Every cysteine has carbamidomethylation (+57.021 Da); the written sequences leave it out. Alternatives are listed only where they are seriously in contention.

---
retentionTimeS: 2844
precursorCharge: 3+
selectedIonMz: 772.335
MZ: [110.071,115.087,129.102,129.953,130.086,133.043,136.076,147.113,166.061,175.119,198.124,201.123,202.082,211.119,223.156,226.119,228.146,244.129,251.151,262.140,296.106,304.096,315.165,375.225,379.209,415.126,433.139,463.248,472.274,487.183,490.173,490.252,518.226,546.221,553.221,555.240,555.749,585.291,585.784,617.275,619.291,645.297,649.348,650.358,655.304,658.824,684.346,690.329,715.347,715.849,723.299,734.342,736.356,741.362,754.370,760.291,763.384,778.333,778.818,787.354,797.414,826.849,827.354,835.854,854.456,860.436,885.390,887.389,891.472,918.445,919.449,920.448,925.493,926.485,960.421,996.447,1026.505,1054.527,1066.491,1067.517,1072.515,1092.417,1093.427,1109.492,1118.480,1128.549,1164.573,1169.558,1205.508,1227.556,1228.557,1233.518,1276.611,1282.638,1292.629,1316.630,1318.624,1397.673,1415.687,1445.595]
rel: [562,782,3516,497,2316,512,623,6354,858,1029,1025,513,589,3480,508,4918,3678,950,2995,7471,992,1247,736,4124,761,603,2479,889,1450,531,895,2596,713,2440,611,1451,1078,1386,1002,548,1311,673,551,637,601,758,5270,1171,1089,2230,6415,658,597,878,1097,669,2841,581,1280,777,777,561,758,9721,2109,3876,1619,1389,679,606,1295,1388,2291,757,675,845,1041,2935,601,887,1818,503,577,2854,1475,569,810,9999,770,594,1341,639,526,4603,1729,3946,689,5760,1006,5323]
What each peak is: y1 = 175.119, y5 = 760.291, y7 = 960.421, y9 = 1118.480, y10 = 1233.518, y12 = 1445.595, y12^2 = 723.299, y14^2 = 835.854, y15^2 = 885.390, b3 = 304.096, b4 = 433.139, b5 = 546.221, b6 = 645.297, y13-18^2 = 778.333, y13-17^2 = 778.818, y14-18^2 = 826.849, y14-17^2 = 827.354, b4-18 = 415.126, a5 = 518.226, PQPDD internal = 553.221, Imm-H = 110.071, Imm-C(cam) = 133.043
ID: DGMELVPQPDDGTSICQCHR, 0.99
Modified residues: only the fixed ones | Elemental formula: C92H147N29O35S3 | Protein: Protein O-glucosyltransferase 3 (Poglut3, G5E897) | Observed mass: 2313.983 Da
Another precursor seems to contribute: ARPFPDGLAEDIDK (2+, m/z 772.39): y1 = 147.113, b2 = 228.146, y2 = 262.140, y3 = 375.225, y4 = 490.252, y5 = 619.291, b6 = 684.346, y6 = 690.329, b8 = 854.456, y8 = 860.436, b9 = 925.493, b10 = 1054.527, y10 = 1072.515, b11 = 1169.558, b12 = 1282.638, y12 = 1316.630, b13 = 1397.673

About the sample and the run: This sample is of Mus musculus origin. Experimental condition: material: primary myoblasts; genotype: floxed control (Tnf flox); time: 2 days differentiation; extract: cytoplasmic protein fraction. The enzyme used for digestion was trypsin. Mass spectrometer Orbitrap Exploris 480, fragmentation HCD.